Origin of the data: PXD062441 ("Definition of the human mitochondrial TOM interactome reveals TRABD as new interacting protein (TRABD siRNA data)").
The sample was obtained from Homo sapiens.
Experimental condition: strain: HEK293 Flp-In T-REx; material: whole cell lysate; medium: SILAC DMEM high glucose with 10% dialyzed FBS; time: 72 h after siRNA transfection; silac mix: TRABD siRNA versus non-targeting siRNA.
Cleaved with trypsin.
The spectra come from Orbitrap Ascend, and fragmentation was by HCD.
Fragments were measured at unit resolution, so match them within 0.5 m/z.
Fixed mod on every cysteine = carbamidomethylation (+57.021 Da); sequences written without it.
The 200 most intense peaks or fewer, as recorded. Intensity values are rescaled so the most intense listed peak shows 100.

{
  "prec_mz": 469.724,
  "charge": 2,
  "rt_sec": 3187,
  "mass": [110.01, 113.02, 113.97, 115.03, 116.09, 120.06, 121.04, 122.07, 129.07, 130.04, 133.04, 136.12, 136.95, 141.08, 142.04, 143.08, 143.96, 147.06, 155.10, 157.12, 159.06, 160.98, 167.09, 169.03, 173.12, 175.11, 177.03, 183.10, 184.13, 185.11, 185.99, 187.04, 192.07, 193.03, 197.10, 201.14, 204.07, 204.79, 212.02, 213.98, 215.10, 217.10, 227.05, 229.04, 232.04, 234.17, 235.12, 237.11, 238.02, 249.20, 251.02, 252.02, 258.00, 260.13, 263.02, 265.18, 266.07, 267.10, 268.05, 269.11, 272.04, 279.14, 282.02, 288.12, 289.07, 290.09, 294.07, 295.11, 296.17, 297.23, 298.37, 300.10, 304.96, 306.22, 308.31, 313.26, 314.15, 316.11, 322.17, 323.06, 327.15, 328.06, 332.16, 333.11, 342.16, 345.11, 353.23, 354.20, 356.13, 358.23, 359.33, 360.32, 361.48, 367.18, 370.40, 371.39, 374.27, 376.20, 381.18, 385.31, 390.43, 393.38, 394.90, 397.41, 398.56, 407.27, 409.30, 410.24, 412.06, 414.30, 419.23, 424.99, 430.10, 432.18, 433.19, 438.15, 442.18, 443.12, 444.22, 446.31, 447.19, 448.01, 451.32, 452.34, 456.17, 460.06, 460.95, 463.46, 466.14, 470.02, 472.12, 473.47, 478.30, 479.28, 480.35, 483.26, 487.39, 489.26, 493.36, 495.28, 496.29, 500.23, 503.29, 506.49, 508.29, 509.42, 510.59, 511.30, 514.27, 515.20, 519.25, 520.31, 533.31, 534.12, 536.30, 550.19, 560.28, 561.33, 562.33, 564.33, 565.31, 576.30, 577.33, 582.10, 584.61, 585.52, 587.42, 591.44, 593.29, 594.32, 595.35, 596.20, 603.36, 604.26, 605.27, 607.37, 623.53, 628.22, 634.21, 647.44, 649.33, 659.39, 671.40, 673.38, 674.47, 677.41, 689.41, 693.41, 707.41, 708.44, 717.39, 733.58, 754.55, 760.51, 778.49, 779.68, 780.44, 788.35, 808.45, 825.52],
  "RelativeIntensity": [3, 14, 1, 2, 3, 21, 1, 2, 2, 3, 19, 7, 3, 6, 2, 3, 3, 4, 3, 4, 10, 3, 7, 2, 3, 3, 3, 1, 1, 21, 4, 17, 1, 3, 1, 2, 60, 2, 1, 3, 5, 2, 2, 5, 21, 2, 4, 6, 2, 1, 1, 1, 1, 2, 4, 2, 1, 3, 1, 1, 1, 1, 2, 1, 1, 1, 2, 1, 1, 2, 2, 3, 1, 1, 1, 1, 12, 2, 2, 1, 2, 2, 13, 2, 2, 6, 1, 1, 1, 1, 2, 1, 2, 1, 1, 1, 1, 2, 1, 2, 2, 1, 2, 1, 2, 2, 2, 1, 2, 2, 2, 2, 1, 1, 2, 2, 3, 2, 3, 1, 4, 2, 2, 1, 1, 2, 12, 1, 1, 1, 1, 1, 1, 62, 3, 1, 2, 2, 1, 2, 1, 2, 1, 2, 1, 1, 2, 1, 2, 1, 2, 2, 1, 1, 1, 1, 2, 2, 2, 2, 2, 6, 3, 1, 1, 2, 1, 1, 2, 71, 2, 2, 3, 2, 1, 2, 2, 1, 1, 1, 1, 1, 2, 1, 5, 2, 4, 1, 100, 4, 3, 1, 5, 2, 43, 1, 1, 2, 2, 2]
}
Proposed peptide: CALDFFR(+10.01)
Posterior probability: 99%
Alternative assignments: none in contention
PTMs: a heavy SILAC label on R7
Share of listed intensity explained: 56%
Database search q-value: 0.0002
Protein's organism: Homo sapiens
Measured neutral mass: 937.433 Da
Order taken from the database: none
Identified fragments: y_1 185.11, y_2 332.16, y_3 479.28, y_4 594.32, y_5 707.41, y_6 778.49, b_2 232.04, b_5 607.37, y_1-18 167.09, y_2-18 314.15, y_4-18 576.30, y_5-18 689.41, b_2-18 213.98, b_4-18 442.18, a_1 133.04, a_2 204.07, prec-18^2+ 460.95, immonium F 120.06, y_3 13C 480.35, y_4 13C 595.35, y_5 13C 708.44, y_6 13C 779.68